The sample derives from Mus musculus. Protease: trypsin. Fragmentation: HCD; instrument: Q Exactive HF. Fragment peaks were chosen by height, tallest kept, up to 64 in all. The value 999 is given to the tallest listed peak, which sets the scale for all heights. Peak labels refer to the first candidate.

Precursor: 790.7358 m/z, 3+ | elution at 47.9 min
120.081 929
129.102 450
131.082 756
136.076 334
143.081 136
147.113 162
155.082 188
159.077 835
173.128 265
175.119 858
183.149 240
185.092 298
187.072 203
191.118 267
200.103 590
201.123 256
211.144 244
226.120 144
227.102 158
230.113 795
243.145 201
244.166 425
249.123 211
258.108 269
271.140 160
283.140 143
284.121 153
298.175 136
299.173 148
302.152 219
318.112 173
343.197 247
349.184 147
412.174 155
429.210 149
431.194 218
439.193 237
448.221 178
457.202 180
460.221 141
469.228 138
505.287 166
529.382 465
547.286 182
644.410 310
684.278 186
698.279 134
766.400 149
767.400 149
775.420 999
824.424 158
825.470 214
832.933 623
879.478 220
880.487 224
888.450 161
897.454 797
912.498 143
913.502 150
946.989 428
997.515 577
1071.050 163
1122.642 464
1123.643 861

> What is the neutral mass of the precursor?
Evaluating 3 × (m/z − 1.00728) gives 2369.186 Da.

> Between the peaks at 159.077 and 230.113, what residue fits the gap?
The residue mass of alanine (A) is 71.037, which matches the gap of 71.036.

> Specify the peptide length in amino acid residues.
Peptide length = 21 residues.

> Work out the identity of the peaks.
| m/z | ion |
|---|---|
| 120.081 | Imm-F |
| 131.082 | a2 |
| 143.081 | internal AA |
| 159.077 | b2 |
| 173.128 | internal TV-CO |
| 175.119 | y1 |
| 201.123 | internal TV |
| 230.113 | b3 |
| 249.123 | internal FT |
| 460.221 | b5-H2O |
| 529.382 | y4 |
| 644.410 | y5 |
| 775.420 | y13²⁺ |
| 824.424 | y14-NH3²⁺ |
| 832.933 | y14²⁺ |
| 888.450 | y15-H2O²⁺ |
| 897.454 | y15²⁺ |
| 946.989 | y16²⁺ |
| 997.515 | y17²⁺ |
| 1071.050 | y18²⁺ |

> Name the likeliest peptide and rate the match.
SAAFTVEN(deam)GSTIRFEDDLIKR, probability 99%